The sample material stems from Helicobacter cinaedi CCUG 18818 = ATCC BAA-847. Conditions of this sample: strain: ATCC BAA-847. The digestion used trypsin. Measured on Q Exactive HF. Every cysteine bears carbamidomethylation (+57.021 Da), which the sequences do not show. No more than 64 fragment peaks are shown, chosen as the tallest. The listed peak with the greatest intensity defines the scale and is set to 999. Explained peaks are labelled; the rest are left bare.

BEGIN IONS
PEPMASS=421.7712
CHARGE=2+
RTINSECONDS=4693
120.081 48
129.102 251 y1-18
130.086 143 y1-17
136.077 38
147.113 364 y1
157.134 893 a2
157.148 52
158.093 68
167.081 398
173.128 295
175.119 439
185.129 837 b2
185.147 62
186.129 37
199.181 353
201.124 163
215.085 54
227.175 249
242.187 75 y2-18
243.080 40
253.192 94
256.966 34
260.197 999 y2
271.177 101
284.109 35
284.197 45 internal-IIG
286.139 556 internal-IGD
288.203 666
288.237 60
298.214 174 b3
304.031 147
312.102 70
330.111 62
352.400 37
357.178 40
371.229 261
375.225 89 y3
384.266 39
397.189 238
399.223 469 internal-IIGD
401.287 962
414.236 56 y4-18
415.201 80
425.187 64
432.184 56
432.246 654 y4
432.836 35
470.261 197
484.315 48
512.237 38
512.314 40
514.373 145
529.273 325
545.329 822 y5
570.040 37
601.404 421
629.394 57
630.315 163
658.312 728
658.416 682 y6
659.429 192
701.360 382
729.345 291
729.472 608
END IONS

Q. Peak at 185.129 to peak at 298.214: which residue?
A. The observed gap, 113.085, agrees with the residue mass of leucine or isoleucine (L/I), 113.084.

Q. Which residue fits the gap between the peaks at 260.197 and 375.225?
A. Peak-to-peak difference 115.028; matches aspartate (D), residue mass 115.027.

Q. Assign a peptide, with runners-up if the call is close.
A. IAIIGDIK
Conf.: very high, 99%
Could also be: -